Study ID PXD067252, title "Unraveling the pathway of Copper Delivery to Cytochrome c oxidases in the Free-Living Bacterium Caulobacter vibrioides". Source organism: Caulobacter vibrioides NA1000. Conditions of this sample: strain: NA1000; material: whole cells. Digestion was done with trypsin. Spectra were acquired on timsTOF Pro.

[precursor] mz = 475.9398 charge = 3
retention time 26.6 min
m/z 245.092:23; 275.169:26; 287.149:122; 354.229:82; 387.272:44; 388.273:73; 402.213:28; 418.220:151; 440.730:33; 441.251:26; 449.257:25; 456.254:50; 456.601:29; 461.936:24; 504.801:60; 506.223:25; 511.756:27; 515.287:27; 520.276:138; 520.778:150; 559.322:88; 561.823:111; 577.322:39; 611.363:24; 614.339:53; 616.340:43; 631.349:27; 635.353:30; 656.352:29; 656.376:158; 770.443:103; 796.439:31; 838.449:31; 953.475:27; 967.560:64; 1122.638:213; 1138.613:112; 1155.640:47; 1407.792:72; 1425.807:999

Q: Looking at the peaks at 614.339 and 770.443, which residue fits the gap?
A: They sit 156.104 apart, and that matches arginine (R) (residue mass 156.101).

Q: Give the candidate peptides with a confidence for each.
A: FRNPVRPGDVIR
Conf.: confident, 99%

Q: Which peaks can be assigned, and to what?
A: 387.272 is y3, 559.322 is y5, 656.376 is y6, 504.801 is y9(2+), 1122.638 is y10, 561.823 is y10(2+), 418.220 is b3, 614.339 is b5, 770.443 is b6, 520.276 is b9(2+), 1138.613 is b10, 287.149 is b2-NH3, 1425.807 is prec, 520.778 is b9(2+)+i

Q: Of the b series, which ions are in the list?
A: b3, b5, b6, b9 and b10.

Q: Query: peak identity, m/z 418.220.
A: m/z 418.220 is b3: the first 3 residues (FRN), charge 1+.

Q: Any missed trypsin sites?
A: The missed-cleavage count is 1, with no cut after R2.

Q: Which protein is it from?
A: 3-hydroxyacyl-[acyl-carrier-protein] dehydratase FabZ (fabZ, B8GWR2), residues 106 to 117.